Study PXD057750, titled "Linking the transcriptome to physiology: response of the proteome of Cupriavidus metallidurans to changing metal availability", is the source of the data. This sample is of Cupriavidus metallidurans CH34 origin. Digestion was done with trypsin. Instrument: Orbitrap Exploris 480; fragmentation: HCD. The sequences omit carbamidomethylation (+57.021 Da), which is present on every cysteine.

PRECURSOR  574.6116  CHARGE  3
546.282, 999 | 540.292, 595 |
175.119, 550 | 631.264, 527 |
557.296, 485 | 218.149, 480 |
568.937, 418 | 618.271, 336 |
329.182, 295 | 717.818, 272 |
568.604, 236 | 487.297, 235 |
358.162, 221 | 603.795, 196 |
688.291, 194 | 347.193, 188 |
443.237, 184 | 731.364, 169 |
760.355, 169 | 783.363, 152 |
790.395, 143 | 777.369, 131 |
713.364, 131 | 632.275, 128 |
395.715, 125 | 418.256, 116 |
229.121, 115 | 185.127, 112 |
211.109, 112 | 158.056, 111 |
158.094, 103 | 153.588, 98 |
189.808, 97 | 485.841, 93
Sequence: RTEEDGFREDAQLR
Certainty: almost certain, 99%
PTMs: none
Elemental formula: C70H112N24O27
Theoretical neutral mass: 1720.8129 Da
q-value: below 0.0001
Organism: Cupriavidus metallidurans
Observed mass: 1720.813 Da
Stretches of unproven order: T2-E4, F7-R8, E9-D10, A11-Q12
What each peak is: 546.282 (y(9)++); 175.119 (y(1)); 631.264 (b(5)); 568.937 (precursor-NH3+++); 618.271 (b(10)++); 717.818 (b(12)++); 568.604 (precursor-H2O+++); 487.297 (y(4)); 603.795 (y(10)++); 688.291 (b(6)); 731.364 (y(6)); 783.363 (y(13)++); 713.364 (y(6)-H2O); 158.094 (y(1)-NH3)